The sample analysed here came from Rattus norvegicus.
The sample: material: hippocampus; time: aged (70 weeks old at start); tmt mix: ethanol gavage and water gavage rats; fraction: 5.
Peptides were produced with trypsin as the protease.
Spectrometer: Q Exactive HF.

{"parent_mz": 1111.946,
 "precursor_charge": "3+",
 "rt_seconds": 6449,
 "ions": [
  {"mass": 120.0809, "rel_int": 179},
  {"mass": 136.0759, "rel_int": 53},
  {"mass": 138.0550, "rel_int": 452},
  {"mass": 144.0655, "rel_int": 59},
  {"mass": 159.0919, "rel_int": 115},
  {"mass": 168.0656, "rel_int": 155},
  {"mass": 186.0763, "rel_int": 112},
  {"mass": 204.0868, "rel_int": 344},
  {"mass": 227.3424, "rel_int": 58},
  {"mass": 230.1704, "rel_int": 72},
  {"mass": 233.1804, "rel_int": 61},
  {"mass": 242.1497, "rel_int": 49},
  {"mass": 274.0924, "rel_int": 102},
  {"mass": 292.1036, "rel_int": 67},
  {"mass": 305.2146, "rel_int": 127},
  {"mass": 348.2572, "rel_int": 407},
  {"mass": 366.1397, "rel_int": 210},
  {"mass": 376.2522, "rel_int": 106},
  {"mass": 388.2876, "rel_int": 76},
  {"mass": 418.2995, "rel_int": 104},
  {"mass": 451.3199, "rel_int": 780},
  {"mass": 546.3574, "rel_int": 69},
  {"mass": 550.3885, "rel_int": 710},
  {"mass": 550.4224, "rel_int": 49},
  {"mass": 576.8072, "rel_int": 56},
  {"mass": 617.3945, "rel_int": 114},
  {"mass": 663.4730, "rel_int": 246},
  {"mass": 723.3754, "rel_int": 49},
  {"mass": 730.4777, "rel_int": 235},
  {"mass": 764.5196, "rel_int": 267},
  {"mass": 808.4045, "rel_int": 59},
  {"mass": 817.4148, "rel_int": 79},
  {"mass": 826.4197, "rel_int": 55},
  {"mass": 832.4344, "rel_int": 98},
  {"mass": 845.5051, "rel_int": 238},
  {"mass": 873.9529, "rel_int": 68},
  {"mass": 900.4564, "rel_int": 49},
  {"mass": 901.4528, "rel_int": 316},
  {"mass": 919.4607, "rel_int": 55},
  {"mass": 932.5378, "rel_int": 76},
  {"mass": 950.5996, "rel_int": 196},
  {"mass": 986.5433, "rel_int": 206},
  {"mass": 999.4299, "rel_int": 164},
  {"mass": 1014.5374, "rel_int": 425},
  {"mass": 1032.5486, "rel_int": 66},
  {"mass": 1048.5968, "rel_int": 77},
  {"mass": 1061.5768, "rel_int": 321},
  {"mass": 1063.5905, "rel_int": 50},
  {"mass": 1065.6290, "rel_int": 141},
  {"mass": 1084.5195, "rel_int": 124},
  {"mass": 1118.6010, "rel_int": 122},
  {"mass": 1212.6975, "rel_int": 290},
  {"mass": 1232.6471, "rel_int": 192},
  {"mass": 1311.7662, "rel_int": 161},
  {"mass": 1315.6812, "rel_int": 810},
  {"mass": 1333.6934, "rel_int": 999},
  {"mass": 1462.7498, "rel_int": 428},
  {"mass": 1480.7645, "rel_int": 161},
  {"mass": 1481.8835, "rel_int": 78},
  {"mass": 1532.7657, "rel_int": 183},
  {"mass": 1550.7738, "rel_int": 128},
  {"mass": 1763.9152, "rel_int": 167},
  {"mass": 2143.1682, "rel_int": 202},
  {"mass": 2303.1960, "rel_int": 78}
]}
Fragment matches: {"451.32": "y1 +K(tmtpro)", "550.39": "y2 +V", "663.47": "y3 +I", "764.52": "y4 +T", "950.60": "y5 +W", "1065.63": "y6 +D", "1212.70": "y7 +F", "1311.77": "y8 +V", "418.30": "b1 +(tmtpro)-I", "546.36": "b2 +Q", "617.39": "b3 +A", "730.48": "b4 +L", "845.51": "b5 +D", "932.54": "b6 +S", "1061.58": "b7 +E", "1118.60": "b8 +G", "1232.65": "b9 +N", "1333.69": "b10 +T", "1480.76": "b11 +F", "1048.60": "y6-NH3", "1315.68": "b10-H2O", "1462.75": "b11-H2O", "1550.77": "b12-NH3", "1763.92": "b14-H2O", "242.15": "internal LAG", "120.08": "immonium F", "159.09": "immonium W", "305.21": "whole tag"}
Shortlist:
1. (tmtpro)-IQALDSEGNTFSTLAGLVFDWTIVK(tmtpro) (prob. 0.99)
Modifications: a TMTpro tag on the N-terminus and a TMTpro tag on K25 | Elemental formula: C141[13C]14H243N31[15N]4O45 | Bond coverage: 19 of 24 | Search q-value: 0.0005 | Protein match: Nuclear pore membrane glycoprotein 210 (Nup210, P11654) | Location: 139-163 | Observed mass: 3332.816 Da